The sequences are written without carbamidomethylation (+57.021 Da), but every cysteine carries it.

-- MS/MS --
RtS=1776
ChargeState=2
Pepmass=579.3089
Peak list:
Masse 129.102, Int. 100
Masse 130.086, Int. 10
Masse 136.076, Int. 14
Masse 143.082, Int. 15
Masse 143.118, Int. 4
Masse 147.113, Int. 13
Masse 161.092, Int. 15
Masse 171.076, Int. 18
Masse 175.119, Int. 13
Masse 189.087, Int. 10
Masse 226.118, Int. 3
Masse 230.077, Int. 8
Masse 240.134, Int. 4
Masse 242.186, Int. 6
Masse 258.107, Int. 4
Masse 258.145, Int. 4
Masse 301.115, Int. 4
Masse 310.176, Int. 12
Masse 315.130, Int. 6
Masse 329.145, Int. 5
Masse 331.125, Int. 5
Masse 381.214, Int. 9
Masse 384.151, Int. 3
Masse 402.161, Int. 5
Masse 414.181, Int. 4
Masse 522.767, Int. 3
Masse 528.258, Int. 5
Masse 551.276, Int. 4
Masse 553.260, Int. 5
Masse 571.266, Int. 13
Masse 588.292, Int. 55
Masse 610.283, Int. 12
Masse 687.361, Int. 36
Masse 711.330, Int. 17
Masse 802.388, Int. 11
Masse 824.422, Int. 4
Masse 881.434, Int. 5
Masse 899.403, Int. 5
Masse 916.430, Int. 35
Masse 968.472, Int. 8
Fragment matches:
175.119	y1
588.292	y5
687.361	y6
802.388	y7
916.430	y8
522.767	y9^2
242.186	b2
571.266	y5-NH3
899.403	y8-NH3
329.145	internal NDV
414.181	internal PGMQ
Interpretation: LKNDVPGMQR, probability 99%
Modified residues: none
Elemental formula: C48H84N16O15S
Calculated mass: 1156.6023 Da
Mass error: +0.8 ppm
Explained intensity: 36%
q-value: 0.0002
From protein: Flagellar synthesis regulator FleN, putative (TDE_1397, Q73MV9)
Species: Treponema denticola
Measured neutral mass: 1156.603 Da
Order not shown by the fragments: P6-Q9
Likely also present: STSGLTGGDAYK (2+), giving y1 147.113, b2 189.087, y2 310.176, y3 381.214, y5 553.260, y6 610.283, y7 711.330, y9 881.434, y10 968.472

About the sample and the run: The sample comes from Treponema denticola ATCC 35405. Sample conditions: strain: ATCC 35405. Digest: trypsin. Note that the instrument was Q Exactive.